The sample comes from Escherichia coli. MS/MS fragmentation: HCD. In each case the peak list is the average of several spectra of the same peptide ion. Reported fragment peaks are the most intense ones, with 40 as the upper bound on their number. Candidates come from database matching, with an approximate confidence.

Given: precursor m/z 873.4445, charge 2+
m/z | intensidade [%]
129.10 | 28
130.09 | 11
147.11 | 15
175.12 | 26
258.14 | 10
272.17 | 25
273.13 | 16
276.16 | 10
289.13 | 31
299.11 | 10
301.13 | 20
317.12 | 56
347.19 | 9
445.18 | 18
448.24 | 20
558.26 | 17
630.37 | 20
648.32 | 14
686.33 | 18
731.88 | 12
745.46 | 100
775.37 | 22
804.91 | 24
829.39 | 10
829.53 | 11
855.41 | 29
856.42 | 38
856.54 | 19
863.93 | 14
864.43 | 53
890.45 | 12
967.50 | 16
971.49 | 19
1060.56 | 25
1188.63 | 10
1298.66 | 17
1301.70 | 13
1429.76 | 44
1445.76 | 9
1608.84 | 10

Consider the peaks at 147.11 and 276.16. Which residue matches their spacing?
Here the gap is 129.05, a match for glutamate (E) with its residue mass of 129.04.

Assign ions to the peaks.
129.10 (y1-H2O) | 130.09 (y1-NH3) | 147.11 (y1) | 258.14 (y2-H2O) | 276.16 (y2) | 289.13 (a2) | 299.11 (b2-H2O) | 317.12 (b2) | 347.19 (y3) | 445.18 (b4) | 448.24 (y4) | 558.26 (b5) | 648.32 (y6) | 686.33 (b6) | 804.91 (y15^2) | 856.42 (b8) | 864.43 (p-H2O^2) | 890.45 (y8) | 1060.56 (y10) | 1188.63 (y11) | 1298.66 (b12) | 1301.70 (y12) | 1429.76 (y14) | 1608.84 (y15)

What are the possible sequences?
HY[Oxidation]GALQGLNKAETAEK (prob. 99%)

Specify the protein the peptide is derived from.
2,3-bisphosphoglycerate-dependent phosphoglycerate mutase (gpmA, P62707), residues 91 to 106.

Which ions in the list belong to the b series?
b2, b4, b5, b6, b8 and b12.